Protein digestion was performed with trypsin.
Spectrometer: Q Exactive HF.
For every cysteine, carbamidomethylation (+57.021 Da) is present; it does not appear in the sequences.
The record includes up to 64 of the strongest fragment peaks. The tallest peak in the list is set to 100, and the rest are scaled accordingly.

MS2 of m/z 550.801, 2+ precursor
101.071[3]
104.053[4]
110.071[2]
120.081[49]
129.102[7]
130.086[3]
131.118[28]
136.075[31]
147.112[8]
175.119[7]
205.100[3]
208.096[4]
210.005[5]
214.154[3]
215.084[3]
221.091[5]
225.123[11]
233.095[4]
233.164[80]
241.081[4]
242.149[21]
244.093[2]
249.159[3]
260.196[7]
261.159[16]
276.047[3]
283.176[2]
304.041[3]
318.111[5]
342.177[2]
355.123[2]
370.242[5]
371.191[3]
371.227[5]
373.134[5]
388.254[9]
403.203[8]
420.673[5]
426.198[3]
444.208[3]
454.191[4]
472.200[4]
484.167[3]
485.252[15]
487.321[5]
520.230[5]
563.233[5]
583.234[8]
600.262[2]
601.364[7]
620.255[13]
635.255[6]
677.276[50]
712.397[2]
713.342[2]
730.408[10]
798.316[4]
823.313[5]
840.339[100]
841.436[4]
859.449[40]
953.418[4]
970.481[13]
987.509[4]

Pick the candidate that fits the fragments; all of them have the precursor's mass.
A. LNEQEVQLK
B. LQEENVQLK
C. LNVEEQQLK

B, sequence LQEENVQLK. The b and y ions that match come to 6 for A, 11 for B and 5 for C.

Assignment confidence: 99%
Annotated peaks:
859.449	y7
242.149	b2
485.252	y8-H2O++
970.481	y8-NH3
225.123	b2-NH3
730.408	y6
388.254	y3
147.112	y1
601.364	y5
129.102	y1-H2O
260.196	y2
487.321	y4
370.242	y3-H2O
371.227	y3-NH3
373.134	internal EEN
841.436	y7-H2O
987.509	y8
472.200	internal EENV
101.071	imm Q
130.086	y1-NH3
214.154	a2
371.191	b3
355.123	internal EEN-H2O
712.397	y6-H2O
713.342	b6
342.177	internal NVQ
Probable co-eluting peptide: FIYGGCGGNR/2 at m/z 550.75, with y1 175.119, b2 261.159, y4 403.203, y5 563.233, y6 620.255, y7 677.276, y8 840.339, y9 953.418